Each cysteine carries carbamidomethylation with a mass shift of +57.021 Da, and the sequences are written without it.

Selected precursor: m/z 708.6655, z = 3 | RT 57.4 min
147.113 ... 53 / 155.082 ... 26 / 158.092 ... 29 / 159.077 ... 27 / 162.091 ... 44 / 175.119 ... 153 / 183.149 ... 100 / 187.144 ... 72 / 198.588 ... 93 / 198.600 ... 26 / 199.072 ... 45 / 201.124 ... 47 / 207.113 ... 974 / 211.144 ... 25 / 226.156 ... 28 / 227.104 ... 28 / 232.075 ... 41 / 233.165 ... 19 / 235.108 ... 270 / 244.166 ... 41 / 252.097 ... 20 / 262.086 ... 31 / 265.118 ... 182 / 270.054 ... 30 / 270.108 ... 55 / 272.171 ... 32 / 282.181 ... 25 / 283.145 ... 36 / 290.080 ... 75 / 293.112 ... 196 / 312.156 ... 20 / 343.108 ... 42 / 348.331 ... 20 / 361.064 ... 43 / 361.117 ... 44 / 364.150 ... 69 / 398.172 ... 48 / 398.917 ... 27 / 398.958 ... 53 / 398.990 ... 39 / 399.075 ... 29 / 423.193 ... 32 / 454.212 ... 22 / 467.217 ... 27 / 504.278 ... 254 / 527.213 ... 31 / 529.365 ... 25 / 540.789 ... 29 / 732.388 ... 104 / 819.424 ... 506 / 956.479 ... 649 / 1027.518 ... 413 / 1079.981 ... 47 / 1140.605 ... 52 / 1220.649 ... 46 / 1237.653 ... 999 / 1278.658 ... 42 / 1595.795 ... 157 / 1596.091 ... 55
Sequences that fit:
#1 SFYEACEPLAHSLDSLER (confidence 0.99)
Modifications: only the fixed ones | Calculated mass: 2122.9630 Da | Error: +5.5 ppm | Matched intensity: 80% | Cleavages seen: 11 of 17 | Neutral mass: 2122.975 Da | Residues whose order the peaks leave open: S1-F2, A5-E7, L13-D14, S15-E17
Peak annotations: y11 (1237.65), a2 (207.11), y8 (956.48), y7 (819.42), y9 (1027.52), b2 (235.11), y4 (504.28), internal YE (293.11), internal YE-CO (265.12), y1 (175.12), y6 (732.39), internal PL-CO (183.15), internal CE (290.08), internal YEA (364.15), y10 (1140.61), b3 (398.17), internal SL (201.12), internal EAC (361.12), internal EAC-H2O (343.11), internal AC (232.08), internal CE-CO (262.09), b4 (527.21), y1-NH3 (158.09), internal EP (227.10), internal PLA (282.18), internal PL (211.14)

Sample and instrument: The sample was obtained from Schistosoma mansoni. Conditions of this sample: material: esophageal fragment; time: adult, 45 days after mouse infection. The proteins underwent trypsin digestion.